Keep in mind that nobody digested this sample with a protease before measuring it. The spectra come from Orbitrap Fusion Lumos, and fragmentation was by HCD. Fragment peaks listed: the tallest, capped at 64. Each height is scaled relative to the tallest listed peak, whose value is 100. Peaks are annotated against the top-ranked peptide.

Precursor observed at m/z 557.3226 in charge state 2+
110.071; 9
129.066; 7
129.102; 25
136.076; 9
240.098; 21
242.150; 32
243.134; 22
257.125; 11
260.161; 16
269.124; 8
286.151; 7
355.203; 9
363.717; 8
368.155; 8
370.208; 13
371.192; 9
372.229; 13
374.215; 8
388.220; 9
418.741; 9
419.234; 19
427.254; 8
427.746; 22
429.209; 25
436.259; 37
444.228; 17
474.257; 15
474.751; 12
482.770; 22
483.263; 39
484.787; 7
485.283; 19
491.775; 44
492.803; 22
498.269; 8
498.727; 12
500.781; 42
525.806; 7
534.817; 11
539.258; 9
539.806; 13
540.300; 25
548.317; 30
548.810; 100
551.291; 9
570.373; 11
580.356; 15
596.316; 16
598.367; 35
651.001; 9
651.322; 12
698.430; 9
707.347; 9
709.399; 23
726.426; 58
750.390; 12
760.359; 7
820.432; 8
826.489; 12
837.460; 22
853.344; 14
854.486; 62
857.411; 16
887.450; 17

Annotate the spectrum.
260.161 -> y2+; 388.220 -> y3+; 492.803 -> y8++; 286.151 -> b2+; 485.283 -> b4+; 598.367 -> b5+; 726.426 -> b6+; 363.717 -> b6++; 854.486 -> b7+; 427.746 -> b7++; 491.775 -> b8++; 242.150 -> y2-H2O+; 243.134 -> y2-NH3+; 370.208 -> y3-H2O+; 371.192 -> y3-NH3+; 498.269 -> y4-H2O+; 269.124 -> b2-NH3+; 580.356 -> b5-H2O+; 709.399 -> b6-NH3+; 355.203 -> b6-NH3++; 837.460 -> b7-NH3+; 418.741 -> b7-H2O++; 419.234 -> b7-NH3++; 482.770 -> b8-H2O++; 483.263 -> b8-NH3++; 570.373 -> a5+; 698.430 -> a6+; 826.489 -> a7+; 548.317 -> parent-H2O++; 548.810 -> parent-NH3++; 257.125 -> internal QQ

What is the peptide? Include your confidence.
ERAKIQQQL [confident]